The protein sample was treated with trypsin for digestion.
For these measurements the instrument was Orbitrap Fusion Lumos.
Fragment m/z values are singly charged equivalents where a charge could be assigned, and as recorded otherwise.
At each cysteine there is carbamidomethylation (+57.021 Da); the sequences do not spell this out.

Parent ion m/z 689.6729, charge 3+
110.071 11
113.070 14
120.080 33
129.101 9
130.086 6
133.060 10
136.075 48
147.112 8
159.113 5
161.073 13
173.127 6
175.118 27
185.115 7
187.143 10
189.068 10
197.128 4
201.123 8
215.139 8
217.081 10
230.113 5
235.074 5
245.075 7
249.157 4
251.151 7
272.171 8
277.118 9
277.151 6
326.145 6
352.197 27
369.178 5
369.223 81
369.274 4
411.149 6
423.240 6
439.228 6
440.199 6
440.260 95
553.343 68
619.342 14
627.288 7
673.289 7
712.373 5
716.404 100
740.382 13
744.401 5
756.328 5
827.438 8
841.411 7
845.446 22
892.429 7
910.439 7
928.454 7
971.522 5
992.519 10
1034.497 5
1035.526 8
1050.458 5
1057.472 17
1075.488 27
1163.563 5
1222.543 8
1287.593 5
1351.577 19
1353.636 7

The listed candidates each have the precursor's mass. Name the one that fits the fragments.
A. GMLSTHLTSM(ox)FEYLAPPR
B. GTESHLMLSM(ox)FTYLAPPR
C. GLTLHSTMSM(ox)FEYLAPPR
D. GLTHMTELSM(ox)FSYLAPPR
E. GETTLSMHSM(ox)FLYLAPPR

Choice A, GMLSTHLTSM(ox)FEYLAPPR.

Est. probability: 99%
Annotation:
175.12 → y1
272.17 → y2
369.22 → y3
185.12 → y3^2
440.26 → y4
553.34 → y5
716.40 → y6
845.45 → y7
992.52 → y8
189.07 → b2
627.29 → b6
740.38 → b7
841.41 → b8
928.45 → b9
1075.49 → b10
1222.54 → b11
1351.58 → b12
352.20 → y3-17
827.44 → y7-18
910.44 → b9-18
1057.47 → b10-18
1287.59 → b12-64
161.07 → a2
712.37 → a7
173.13 → internal LS-28
187.14 → internal LT-28
197.13 → internal LT-18
201.12 → internal LS
215.14 → internal LT
235.07 → internal SM(ox)
249.16 → internal YL-28
251.15 → internal HL
277.12 → internal FE
277.15 → internal YL
326.15 → internal STH
439.23 → internal LSTH
110.07 → Imm-H
120.08 → Imm-F
136.08 → Imm-Y